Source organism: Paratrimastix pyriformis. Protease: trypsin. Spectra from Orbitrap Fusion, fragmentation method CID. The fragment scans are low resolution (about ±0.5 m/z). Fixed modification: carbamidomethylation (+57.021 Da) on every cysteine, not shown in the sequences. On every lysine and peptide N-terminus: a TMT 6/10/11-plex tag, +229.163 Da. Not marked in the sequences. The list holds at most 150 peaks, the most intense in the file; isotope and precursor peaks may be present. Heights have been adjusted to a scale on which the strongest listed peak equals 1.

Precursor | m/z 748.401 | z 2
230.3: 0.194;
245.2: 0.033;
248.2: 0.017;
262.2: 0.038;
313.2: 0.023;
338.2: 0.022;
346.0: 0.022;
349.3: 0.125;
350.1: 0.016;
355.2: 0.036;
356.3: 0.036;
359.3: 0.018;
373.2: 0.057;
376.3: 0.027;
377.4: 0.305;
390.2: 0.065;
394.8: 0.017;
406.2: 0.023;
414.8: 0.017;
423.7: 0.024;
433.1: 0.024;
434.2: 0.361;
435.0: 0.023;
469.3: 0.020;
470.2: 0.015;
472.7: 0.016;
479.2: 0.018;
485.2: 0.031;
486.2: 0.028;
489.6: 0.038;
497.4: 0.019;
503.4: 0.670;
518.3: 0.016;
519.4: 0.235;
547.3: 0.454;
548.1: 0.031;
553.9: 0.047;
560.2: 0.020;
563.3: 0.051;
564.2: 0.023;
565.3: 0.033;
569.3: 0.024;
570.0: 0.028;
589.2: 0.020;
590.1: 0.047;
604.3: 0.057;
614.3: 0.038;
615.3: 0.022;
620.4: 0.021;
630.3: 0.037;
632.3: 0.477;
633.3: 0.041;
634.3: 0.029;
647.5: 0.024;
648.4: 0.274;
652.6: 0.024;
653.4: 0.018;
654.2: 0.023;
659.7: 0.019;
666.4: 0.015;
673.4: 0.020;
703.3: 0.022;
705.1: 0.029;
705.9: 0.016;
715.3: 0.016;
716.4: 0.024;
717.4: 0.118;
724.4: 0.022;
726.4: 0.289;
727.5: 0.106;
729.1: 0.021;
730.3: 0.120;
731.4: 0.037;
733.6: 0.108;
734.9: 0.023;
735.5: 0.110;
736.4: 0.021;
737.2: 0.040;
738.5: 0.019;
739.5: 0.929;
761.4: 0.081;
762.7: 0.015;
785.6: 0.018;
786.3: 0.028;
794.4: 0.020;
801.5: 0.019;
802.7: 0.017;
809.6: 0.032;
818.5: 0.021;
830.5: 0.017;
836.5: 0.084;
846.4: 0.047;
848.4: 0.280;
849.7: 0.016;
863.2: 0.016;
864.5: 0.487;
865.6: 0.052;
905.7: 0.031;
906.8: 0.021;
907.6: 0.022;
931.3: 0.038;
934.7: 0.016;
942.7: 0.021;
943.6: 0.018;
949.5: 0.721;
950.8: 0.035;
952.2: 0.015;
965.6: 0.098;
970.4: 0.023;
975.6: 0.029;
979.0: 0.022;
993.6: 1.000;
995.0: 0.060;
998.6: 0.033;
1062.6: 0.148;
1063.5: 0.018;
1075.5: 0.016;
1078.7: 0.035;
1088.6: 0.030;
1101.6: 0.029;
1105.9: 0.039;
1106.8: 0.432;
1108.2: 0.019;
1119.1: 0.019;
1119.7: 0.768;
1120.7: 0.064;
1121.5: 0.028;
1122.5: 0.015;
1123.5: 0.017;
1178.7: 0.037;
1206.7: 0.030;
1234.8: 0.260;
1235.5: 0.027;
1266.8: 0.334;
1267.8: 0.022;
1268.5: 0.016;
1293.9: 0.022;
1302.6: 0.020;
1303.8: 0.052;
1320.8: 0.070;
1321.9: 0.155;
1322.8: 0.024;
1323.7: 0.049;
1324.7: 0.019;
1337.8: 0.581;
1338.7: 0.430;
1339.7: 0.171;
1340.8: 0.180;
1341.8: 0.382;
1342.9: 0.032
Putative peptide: FGITSEEIQSR (99%)
Modifications: only the fixed ones
Cleavages seen: 10 of 10
Organism: Paratrimastix pyriformis
Neutral mass: 1494.787 Da
What each peak is: 262.2 [y2], 390.2 [y3], 503.4 [y4], 632.3 [y5], 761.4 [y6], 848.4 [y7], 949.5 [y8], 1062.6 [y9], 1119.7 [y10], 377.4 [b1], 434.2 [b2], 547.3 [b3], 648.4 [b4], 735.5 [b5], 864.5 [b6], 993.6 [b7], 1106.8 [b8], 1234.8 [b9], 1321.9 [b10], 245.2 [y2-NH3], 373.2 [y3-NH3], 614.3 [y5-H2O], 1101.6 [y10-H2O], 717.4 [b5-H2O], 975.6 [b7-H2O], 1088.6 [b8-H2O], 1303.8 [b10-H2O], 349.3 [a1], 519.4 [a3], 620.4 [a4], 836.5 [a6], 965.6 [a7], 739.5 [precursor-H2O^2], 548.1 [b3+i], 633.3 [y5+i], 736.4 [b5+i], 865.6 [b6+i], 1063.5 [y9+i], 1120.7 [y10+i], 1322.8 [b10+i]